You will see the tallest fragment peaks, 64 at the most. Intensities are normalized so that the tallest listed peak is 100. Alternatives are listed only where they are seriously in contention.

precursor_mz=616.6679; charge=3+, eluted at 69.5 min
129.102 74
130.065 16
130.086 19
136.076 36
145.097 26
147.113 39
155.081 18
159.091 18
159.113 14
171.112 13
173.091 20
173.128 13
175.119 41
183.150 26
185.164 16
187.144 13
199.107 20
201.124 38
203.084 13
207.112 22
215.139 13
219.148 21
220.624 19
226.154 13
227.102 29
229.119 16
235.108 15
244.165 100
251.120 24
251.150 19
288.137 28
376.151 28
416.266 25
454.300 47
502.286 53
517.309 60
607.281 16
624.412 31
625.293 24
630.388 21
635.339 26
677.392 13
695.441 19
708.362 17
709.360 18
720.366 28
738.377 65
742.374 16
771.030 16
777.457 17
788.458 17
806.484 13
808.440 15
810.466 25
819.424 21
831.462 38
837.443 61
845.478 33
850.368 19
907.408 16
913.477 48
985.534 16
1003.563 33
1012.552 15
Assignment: LDM[Oxidation]LVASVGTGGTITGIAR (prob. 99%)
Modified residues: oxidation on M3
Calculated monoisotopic mass: 1846.9822 Da
Share of listed intensity explained: 22%
From protein: Cystathionine beta-synthase (CBS, P35520)
Protein positions: 248-266
Taxon: Homo sapiens
Residues the ladder does not order: L1-D2, L4-V8, G9-T10, G12-T13, G16-A18
Identified fragments: 175.119 y1, 201.124 a2, 229.119 b2, 376.151 b3, 416.266 y4, 502.286 y11^2+, 517.309 y5, 630.388 y6, 788.458 y8, 845.478 y9, 985.534 y11-H2O, 1003.563 y11

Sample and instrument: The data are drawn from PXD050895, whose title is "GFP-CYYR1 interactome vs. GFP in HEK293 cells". Organism(s): Homo sapiens. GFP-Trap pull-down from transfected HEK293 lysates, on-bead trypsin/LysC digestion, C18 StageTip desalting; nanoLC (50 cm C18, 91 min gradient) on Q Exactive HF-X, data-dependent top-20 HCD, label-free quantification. Cleaved with trypsin. Instrument: Q Exactive HF-X; fragmentation: HCD.